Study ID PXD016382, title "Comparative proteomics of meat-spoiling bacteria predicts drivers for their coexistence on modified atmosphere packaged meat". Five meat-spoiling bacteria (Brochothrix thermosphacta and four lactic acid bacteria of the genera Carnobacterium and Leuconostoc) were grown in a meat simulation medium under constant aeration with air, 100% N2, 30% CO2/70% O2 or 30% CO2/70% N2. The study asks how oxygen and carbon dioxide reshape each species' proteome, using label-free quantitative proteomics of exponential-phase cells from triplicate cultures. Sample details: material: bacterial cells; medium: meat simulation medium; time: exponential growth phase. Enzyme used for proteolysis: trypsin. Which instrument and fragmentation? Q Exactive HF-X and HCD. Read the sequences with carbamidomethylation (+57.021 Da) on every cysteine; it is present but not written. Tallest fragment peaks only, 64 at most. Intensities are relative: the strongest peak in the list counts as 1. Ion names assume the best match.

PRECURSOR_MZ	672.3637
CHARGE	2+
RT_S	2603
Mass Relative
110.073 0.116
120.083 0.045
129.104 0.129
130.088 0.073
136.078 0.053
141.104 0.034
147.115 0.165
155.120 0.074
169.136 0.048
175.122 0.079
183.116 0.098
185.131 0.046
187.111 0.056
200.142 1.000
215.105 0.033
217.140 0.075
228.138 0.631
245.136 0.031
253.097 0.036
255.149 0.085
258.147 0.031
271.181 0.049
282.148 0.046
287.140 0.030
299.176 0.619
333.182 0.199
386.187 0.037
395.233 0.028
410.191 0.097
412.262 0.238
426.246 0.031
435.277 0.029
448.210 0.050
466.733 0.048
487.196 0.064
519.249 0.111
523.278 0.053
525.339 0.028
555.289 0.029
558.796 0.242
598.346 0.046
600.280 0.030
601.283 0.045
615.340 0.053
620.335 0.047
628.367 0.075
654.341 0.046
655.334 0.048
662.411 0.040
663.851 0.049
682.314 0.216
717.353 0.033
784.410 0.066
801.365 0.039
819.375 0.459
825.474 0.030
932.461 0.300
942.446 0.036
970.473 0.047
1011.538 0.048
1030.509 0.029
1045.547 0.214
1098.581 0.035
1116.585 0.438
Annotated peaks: 147.12 y1, 333.18 y3, 448.21 y4, 519.25 y5, 682.31 y6, 819.38 y7, 410.19 y7^2+, 932.46 y8, 466.73 y8^2+, 1045.55 y9, 523.28 y9^2+, 1116.59 y10, 558.80 y10^2+, 615.34 y11^2+, 228.14 b2, 299.18 b3, 412.26 b4, 662.41 b6, 825.47 b7, 1011.54 b9, 129.10 y1-H2O, 130.09 y1-NH3, 258.15 y2-H2O, 801.37 y7-H2O, 1098.58 y10-H2O, 282.15 b3-NH3, 395.23 b4-NH3, 200.14 a2, 271.18 a3, 663.85 precursor-NH3^2+, 185.13 internal IA, 435.28 internal ALIH, 110.07 immonium H, 136.08 immonium Y
Rank 1: NIALIHYADGEK
Estimated probability: 0.99
Also possible: nothing close
Elemental formula: C60H94N16O19
Intensity explained: 80%
Bond coverage: 10 of 11
Taxon: Brochothrix thermosphacta
Cleavage: one end was not made by the enzyme
Order taken from the database: G10-E11